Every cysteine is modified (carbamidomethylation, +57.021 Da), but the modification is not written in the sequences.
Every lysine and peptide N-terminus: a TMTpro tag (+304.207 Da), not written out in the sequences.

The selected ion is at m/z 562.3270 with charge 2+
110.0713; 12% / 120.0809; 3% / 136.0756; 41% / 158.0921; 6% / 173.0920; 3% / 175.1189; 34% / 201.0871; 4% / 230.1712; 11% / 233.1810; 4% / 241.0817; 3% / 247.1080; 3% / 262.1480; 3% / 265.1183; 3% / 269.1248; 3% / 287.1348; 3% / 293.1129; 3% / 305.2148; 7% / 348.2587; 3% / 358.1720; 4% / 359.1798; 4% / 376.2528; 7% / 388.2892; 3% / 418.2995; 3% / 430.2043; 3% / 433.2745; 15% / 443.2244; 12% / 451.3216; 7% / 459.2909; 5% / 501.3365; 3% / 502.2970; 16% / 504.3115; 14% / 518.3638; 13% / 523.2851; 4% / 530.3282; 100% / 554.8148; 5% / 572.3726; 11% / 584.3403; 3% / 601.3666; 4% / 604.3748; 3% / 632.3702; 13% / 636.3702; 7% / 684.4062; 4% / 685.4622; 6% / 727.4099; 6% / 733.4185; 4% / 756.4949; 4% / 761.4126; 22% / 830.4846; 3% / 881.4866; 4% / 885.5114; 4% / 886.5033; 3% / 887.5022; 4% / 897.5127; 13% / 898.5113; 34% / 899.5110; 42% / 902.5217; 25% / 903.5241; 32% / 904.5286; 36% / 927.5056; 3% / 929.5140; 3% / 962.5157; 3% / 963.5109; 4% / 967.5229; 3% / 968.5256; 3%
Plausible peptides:
- AM[Oxidation]IIAER | 0.90
Modifications: oxidation on M2
Chemical formula: C42[13C]7H87N11[15N]2O14S
Matched intensity: 31%
Bonds covered: 4 of 6
Source protein: Small ribosomal subunit protein mS34 (MRPS34, P82930)
Measured neutral mass: 1122.639 Da
Explained peaks:
110.0713; 12% <?> / 120.0809; 3% <?> / 136.0756; 41% <?> / 158.0921; 6% <y1-NH3+> / 173.0920; 3% <?> / 175.1189; 34% <y1+> / 201.0871; 4% <?> / 230.1712; 11% <?> / 233.1810; 4% <?> / 241.0817; 3% <?> / 247.1080; 3% <?> / 262.1480; 3% <?> / 265.1183; 3% <?> / 269.1248; 3% <?> / 287.1348; 3% <y2-NH3+> / 293.1129; 3% <?> / 305.2148; 7% <intact tag> / 348.2587; 3% <a1+> / 358.1720; 4% <y3-NH3+> / 359.1798; 4% <?> / 376.2528; 7% <b1+> / 388.2892; 3% <?> / 418.2995; 3% <?> / 430.2043; 3% <?> / 433.2745; 15% <?> / 443.2244; 12% <?> / 451.3216; 7% <?> / 459.2909; 5% <b2-CH4SO+> / 501.3365; 3% <?> / 502.2970; 16% <?> / 504.3115; 14% <?> / 518.3638; 13% <?> / 523.2851; 4% <b2+> / 530.3282; 100% <parent-CH4SO++> / 554.8148; 5% <?> / 572.3726; 11% <b3-CH4SO+> / 584.3403; 3% <y5-NH3+> / 601.3666; 4% <y5+> / 604.3748; 3% <?> / 632.3702; 13% <?> / 636.3702; 7% <b3+> / 684.4062; 4% <y6-CH4SO+> / 685.4622; 6% <?> / 727.4099; 6% <?> / 733.4185; 4% <?> / 756.4949; 4% <b5-CH4SO+> / 761.4126; 22% <?> / 830.4846; 3% <?> / 881.4866; 4% <?> / 885.5114; 4% <?> / 886.5033; 3% <?> / 887.5022; 4% <?> / 897.5127; 13% <?> / 898.5113; 34% <?> / 899.5110; 42% <?> / 902.5217; 25% <?> / 903.5241; 32% <?> / 904.5286; 36% <?> / 927.5056; 3% <?> / 929.5140; 3% <?> / 962.5157; 3% <?> / 963.5109; 4% <?> / 967.5229; 3% <?> / 968.5256; 3% <?>

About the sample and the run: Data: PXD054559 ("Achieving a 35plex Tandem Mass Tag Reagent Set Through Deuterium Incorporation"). The biological material was derived from Homo sapiens. Cell lysis in 8 M urea/EPPS, reduction (TCEP), alkylation (iodoacetamide), chloroform-methanol precipitation, Lys-C/trypsin digestion, TMTpro/TMTproD labelling with bridge channel, pooling, Sep-Pak desalting; Orbitrap Exploris 480 / Eclipse LC-MS/MS. Experimental condition: material: cells. Proteolysis was carried out with trypsin. Fragmentation used: HCD.